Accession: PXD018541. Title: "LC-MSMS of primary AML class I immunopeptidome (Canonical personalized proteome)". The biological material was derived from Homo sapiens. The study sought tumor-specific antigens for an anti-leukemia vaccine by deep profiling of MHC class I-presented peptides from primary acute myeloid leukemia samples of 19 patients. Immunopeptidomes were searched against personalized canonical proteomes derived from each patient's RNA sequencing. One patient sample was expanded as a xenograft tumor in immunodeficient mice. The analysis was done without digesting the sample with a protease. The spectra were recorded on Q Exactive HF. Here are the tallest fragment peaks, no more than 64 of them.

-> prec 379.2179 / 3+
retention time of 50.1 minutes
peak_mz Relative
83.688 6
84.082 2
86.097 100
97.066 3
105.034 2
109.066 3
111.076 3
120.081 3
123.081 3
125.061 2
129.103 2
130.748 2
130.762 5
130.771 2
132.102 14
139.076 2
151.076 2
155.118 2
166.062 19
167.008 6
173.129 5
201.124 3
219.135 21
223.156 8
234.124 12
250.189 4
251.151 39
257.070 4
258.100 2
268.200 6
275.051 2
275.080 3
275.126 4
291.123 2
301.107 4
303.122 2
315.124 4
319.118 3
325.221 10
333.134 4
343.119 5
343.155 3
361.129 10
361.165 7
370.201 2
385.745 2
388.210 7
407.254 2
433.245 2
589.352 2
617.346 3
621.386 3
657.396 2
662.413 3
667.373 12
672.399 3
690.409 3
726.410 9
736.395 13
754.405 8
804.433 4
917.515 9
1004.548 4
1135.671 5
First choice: IHHIRLM[+15.9949]SL
Confidence: 99%
Competing matches: none found
Theoretical neutral mass: 1134.6332 Da
Precursor error: -1.2 ppm
Bonds covered: 6 of 8
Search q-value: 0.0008
Protein's organism: Homo sapiens
Neutral mass: 1134.632 Da
Stretches of unproven order: I1-H2, I4-R5
Annotated peaks: imm. L/I 86.097, y1 132.102, y2-H2O 201.124, y2 219.135, a2 223.156, b2 251.151, internal HH 275.126, b3-H2O 370.201, b6++ 385.745, b3 388.210, internal HIR 407.254, y5-H2O 617.346, b5 657.396, b7 917.515, b8 1004.548